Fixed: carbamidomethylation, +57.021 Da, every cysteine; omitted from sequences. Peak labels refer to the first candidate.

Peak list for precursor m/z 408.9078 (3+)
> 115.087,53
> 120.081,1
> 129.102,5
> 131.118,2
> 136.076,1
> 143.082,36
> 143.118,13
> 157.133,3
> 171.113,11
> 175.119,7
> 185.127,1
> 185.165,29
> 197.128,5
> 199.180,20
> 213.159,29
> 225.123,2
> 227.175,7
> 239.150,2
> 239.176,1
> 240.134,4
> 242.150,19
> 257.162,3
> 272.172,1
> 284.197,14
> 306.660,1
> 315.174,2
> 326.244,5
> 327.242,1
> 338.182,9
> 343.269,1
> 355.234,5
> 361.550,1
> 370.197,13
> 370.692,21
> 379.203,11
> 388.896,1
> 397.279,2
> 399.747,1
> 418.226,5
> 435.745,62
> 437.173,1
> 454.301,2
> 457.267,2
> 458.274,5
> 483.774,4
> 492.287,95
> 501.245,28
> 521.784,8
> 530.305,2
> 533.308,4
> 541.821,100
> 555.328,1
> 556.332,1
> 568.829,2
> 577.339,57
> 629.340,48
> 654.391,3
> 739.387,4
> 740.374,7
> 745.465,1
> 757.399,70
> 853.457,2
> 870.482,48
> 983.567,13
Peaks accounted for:
541.821 y(8)^2+
492.287 y(7)^2+
757.399 y(5)
435.745 y(6)^2+
577.339 y(9)^2+
115.087 a(2)
629.340 y(4)
870.482 y(6)
143.082 b(2)
213.159 int(VL)
185.165 int(VL-CO)
501.245 y(3)
370.692 y(5)-NH3^2+
199.180 int(LI-CO)
242.150 b(3)
284.197 int(AVL)
143.118 int(AV-CO)
983.567 y(7)
171.113 int(AV)
379.203 y(5)^2+
338.182 y(2)
740.374 y(5)-NH3
227.175 int(LI)
175.119 y(1)
355.234 b(4)
326.244 int(VLI)
533.308 y(8)-NH3^2+
483.774 y(7)-NH3^2+
257.162 int(QK)
853.457 y(6)-NH3
568.829 y(9)-NH3^2+
315.174 y(4)^2+
397.279 int(AVLI)
454.301 int(VLIQ)
136.076 imm(Y)
306.660 y(4)-NH3^2+
327.242 a(4)
361.550 y(8)^3+
Peptide: AAVLIQKYYR
How sure: 99%
Molecular formula: C58H93N15O14
Precursor error: -0.9 ppm
Matched intensity: 92%
Bond coverage: 9 of 9
Residues whose order the peaks leave open: none

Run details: The fragments were produced by HCD. No biological sample was used; the peptides were synthesised.